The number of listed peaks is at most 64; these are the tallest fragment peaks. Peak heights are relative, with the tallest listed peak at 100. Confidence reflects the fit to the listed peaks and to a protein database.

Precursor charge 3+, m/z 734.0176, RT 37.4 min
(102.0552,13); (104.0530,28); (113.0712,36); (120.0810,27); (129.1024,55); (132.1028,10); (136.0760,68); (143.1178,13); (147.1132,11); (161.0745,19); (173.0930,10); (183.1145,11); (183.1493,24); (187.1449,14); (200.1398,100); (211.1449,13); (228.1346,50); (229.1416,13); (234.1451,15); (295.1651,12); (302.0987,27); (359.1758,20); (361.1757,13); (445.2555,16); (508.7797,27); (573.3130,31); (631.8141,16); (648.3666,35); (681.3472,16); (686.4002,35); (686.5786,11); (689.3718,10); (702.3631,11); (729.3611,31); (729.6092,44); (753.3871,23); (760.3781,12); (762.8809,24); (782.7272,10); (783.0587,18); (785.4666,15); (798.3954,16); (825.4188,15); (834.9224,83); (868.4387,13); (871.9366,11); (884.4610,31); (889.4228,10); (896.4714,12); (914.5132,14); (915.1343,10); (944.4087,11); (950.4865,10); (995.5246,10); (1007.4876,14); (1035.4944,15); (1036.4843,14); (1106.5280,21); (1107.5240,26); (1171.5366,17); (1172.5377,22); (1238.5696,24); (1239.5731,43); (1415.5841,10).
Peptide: ADDMVYQEAVAAEVIQVNGR and a sodium ion in place of a proton (+21.982 Da), position not fixed by the fragments (strong)
Protein match: Small ribosomal subunit protein eS28 (rps28e, Q6LZI8)
Protein positions: 2-21
Species: Methanococcus maripaludis
Peak labels: {"y4": 445.2555, "y5": 573.3130, "y6": 686.4002, "y7": 785.4666, "y8": 914.5132, "y13(2+)": 689.3718, "y14(2+)": 753.3871, "y15(2+)": 834.9224, "y16(2+)": 884.4610, "y18(2+)": 1007.4876, "b3": 302.0987, "b13": 1415.5841, "imm. E": 102.0552, "imm. M": 104.0530, "imm. Y": 136.0760}

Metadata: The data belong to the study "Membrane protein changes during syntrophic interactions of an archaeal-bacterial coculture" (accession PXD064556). Species in the dataset: Nitratidesulfovibrio vulgaris str. Hildenborough and Methanococcus maripaludis S2. Protein digestion was performed with trypsin. Fragmentation: HCD; instrument: Orbitrap Exploris 480.